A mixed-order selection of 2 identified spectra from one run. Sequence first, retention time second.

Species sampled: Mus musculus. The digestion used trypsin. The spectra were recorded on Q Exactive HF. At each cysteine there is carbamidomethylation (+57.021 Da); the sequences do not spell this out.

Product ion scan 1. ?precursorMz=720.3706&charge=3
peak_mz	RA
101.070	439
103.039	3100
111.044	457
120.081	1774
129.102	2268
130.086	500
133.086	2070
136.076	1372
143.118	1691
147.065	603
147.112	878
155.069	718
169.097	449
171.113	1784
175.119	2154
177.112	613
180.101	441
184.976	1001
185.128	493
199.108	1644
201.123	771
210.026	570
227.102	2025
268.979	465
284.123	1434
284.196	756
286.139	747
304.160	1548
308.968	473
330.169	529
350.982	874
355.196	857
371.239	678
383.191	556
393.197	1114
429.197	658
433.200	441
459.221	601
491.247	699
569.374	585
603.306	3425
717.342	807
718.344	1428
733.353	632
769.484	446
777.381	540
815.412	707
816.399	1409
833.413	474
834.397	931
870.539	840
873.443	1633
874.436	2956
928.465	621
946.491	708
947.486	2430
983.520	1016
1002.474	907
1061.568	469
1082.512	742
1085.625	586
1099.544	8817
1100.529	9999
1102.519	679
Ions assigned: y1 +R = 175.119; y2 +E = 304.160; y3 +E = 433.200; y5 +GI = 603.306; y6 +N = 717.342; y8 +GV = 873.443; y9 +E = 1002.474; y10 +P = 1099.544; b2 +AV = 171.113; b7 = 733.353; b8 +T = 834.397; b9 +L = 947.486; b18^2 = 928.465; y10-NH3 = 1082.512; b8-H2O = 816.399; a2 = 143.118; PEG internal = 284.123; EGV internal = 286.139; PEGV internal = 383.191; GIEE internal = 429.197; Imm-F = 120.081
Candidates:
#1 AVGKDN(deam)FTLIPEGVNGIEER (highly likely, 90%)
tR = 29.7 min

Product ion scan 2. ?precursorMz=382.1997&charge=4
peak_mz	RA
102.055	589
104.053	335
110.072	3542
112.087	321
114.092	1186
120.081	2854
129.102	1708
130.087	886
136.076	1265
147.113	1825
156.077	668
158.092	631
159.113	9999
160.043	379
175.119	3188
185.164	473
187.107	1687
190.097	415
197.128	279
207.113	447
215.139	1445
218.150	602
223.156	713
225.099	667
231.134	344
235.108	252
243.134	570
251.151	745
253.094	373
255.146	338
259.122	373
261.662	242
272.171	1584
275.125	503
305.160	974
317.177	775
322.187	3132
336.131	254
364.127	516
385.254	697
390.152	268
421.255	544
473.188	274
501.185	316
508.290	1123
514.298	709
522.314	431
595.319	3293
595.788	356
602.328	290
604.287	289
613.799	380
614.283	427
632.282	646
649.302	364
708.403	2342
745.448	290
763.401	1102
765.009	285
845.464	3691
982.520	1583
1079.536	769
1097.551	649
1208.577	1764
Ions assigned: y1 +R = 175.119; y2 +F = 322.187; y3 +V = 421.255; y4 +S = 508.290; y5 +S = 595.319; y6 +I = 708.403; y7 +H = 845.464; y8 +H = 982.520; y9 +N(deam) = 1097.551; y10^2 +E = 613.799; b2 +SV = 187.107; y1-NH3 = 158.092; y2-NH3 = 305.160; y9-H2O = 1079.536; y10-H2O = 1208.577; a2 = 159.113; LE-CO internal = 215.139; HI-CO internal = 223.156; N(deam)H-CO internal = 225.099; LE internal = 243.134; HI internal = 251.151; N(deam)H internal = 253.094; HH internal = 275.125; N(deam)HH internal = 390.152; Imm-E = 102.055; Imm-H = 110.072; Imm-R-NH3 = 112.087; Imm-F = 120.081
Candidates:
#1 SVLEN(deam)HHISSVFR (highly likely, 95%)
tR = 22.8 min